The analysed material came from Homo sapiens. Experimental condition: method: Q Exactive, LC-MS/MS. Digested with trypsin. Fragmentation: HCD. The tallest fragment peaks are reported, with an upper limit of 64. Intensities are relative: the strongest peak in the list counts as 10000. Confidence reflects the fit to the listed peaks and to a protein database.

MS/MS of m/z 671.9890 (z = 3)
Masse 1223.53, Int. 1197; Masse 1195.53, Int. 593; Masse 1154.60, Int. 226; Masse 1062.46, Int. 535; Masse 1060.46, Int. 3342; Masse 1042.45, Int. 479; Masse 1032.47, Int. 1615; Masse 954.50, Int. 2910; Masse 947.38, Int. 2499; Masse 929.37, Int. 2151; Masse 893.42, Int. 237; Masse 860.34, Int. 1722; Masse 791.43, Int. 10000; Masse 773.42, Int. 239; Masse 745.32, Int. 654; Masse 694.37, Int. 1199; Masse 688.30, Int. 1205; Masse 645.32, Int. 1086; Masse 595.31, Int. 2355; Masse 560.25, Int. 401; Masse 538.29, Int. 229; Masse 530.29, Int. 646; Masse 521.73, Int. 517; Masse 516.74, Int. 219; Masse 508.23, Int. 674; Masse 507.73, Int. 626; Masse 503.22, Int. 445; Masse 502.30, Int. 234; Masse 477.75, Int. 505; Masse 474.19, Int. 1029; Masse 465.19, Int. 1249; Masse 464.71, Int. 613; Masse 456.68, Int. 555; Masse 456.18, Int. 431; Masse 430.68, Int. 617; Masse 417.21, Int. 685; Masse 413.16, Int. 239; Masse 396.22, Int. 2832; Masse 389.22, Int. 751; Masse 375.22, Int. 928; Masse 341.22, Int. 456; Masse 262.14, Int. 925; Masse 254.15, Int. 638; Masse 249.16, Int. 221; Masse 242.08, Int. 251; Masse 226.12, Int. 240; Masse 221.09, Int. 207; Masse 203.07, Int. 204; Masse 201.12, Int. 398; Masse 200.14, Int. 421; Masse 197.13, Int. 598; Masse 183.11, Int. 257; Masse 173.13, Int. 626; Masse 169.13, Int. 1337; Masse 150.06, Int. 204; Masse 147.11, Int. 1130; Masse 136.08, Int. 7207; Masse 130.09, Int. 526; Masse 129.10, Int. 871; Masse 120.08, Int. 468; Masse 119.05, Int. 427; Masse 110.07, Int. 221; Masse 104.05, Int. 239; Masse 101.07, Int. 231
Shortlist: {"SDRGSGQGDSLYPVGYLDK": 0.99}
Mods: none | Elemental formula: C86H132N24O32 | Mass error: +0.6 ppm | Matched intensity: 88% | Cleavages seen: 15 of 18 | From protein: ER membrane protein complex subunit 4 (EMC4, Q5J8M3) | Taxon: Homo sapiens | Measured neutral mass: 2012.945 Da | Order taken from the database: S1-D2, R3-S5
Ion assignments: 147.11 = y_1+, 262.14 = y_2+, 375.22 = y_3+, 538.29 = y_4+, 595.31 = y_5+, 694.37 = y_6+, 791.43 = y_7+, 396.22 = y_7++, 954.50 = y_8+, 477.75 = y_8++, 1154.60 = y_10+, 203.07 = b_2+, 503.22 = b_5+, 560.25 = b_6+, 688.30 = b_7+, 745.32 = b_8+, 860.34 = b_9+, 430.68 = b_9++, 947.38 = b_10+, 474.19 = b_10++, 1060.46 = b_11+, 1223.53 = b_12+, 129.10 = y_1-H2O+, 130.09 = y_1-NH3+, 773.42 = y_7-H2O+, 929.37 = b_10-H2O+, 465.19 = b_10-H2O++, 1042.45 = b_11-H2O+, 521.73 = b_11-H2O++, 1032.47 = a_11+, 1195.53 = a_12+, 169.13 = internal PV-CO, 173.13 = internal SL-CO, 183.11 = internal SL-H2O, 197.13 = internal PV, 201.12 = internal SL, 221.09 = internal GY, 254.15 = internal PVG, 417.21 = internal YPVG, 530.29 = internal PVGYL, 645.32 = internal PVGYLD, 101.07 = imm(Q), 136.08 = imm(Y)